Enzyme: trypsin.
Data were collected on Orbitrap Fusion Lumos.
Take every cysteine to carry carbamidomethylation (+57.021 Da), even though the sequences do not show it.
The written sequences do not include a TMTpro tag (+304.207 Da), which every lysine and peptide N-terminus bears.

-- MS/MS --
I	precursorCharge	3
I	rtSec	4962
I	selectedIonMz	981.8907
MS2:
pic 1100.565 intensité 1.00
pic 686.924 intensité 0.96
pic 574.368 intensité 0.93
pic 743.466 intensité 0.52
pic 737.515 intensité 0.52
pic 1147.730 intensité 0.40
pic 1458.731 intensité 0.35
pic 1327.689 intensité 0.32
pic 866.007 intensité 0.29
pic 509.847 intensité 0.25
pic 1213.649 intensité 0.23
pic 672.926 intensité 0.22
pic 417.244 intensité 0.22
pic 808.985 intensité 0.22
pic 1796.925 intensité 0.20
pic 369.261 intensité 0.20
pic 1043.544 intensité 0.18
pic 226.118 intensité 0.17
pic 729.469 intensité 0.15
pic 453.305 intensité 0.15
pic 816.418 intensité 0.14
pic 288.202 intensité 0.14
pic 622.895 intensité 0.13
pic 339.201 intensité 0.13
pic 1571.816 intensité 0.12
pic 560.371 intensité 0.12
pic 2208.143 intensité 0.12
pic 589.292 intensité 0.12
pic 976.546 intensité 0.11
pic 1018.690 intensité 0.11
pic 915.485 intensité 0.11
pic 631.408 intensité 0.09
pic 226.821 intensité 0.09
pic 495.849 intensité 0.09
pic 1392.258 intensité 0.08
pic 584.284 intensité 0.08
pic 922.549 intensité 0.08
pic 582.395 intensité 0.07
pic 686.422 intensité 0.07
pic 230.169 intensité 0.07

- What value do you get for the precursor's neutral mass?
  Using (m/z − 1.00728) × 3, the mass is 2942.650 Da.

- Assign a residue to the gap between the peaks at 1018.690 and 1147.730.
  The peaks are 129.040 apart, matching glutamate (E) with residue mass 129.043.

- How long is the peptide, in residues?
  Residues: 22.

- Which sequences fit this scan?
  KPALEPQIMNIGGAVNIGDEIR
Posterior probability: 0.99

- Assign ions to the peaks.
  int. PQ at 226.118 | y2 at 288.202 | int. PQI at 339.201 | b1^2 at 369.261 | y3 at 417.244 | b3^2 at 453.305 | b4^2 at 509.847 | b5^2 at 574.368 | int. PQIMN at 584.284 | y5 at 589.292 | b6^2 at 622.895 | b7^2 at 686.924 | b1 at 737.515 | b8^2 at 743.466 | b9^2 at 808.985 | y7 at 816.418 | b10^2 at 866.007 | y8 at 915.485 | b11^2 at 922.549 | b4 at 1018.690 | y10 at 1043.544 | y11 at 1100.565 | b5 at 1147.730 | y12 at 1213.649 | y13 at 1327.689 | y14 at 1458.731 | y15 at 1571.816 | y17 at 1796.925

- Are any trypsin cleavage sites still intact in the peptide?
  No.

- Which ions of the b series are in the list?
  b1, b3, b4, b5, b6, b7, b8, b9, b10 and b11.

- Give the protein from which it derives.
  UDP-N-acetylmuramoylalanine--D-glutamate ligase (murD, Q6MIF8), residues 250 to 271.

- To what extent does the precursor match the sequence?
  Expected m/z 981.8909; deviation -0.2 ppm.